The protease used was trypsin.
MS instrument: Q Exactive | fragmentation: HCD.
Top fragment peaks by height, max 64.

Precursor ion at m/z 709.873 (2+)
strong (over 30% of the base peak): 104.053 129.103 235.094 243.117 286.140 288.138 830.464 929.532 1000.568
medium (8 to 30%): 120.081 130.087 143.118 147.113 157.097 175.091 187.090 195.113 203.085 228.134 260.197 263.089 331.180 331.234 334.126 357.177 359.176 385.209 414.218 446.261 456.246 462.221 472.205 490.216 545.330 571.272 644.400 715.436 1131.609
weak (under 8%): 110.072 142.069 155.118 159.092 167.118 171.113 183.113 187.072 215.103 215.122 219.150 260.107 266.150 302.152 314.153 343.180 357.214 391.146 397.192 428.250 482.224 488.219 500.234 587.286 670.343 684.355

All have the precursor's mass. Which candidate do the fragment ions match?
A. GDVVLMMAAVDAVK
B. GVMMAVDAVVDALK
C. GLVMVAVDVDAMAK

The peptide is GVMMAVDAVVDALK (B). In terms of matched b and y ions, the counts are 1 for A, 14 for B and 2 for C.

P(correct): 0.99
Explained peaks:
  147.113 y1 +K
  260.197 y2 +L
  331.234 y3 +A
  446.261 y4 +D
  545.330 y5 +V
  644.400 y6 +V
  715.436 y7 +A
  830.464 y8 +D
  929.532 y9 +V
  1000.568 y10 +A
  1131.609 y11 +M
  157.097 b2 +GV
  288.138 b3 +M
  490.216 b5 +MA
  130.087 y1-NH3
  428.250 y4-H2O
  472.205 b5-H2O
  571.272 b6-H2O
  129.103 a2
  462.221 a5
  143.118 internal AV-CO
  171.113 internal AV
  175.091 internal MA-CO
  187.072 internal DA
  203.085 internal MA
  215.103 internal VD
  235.094 internal MM-CO
  263.089 internal MM
  286.140 internal AVD
  302.152 internal MAV
  334.126 internal MMA
  357.177 internal AVDA
  385.209 internal VDAV
  104.053 imm M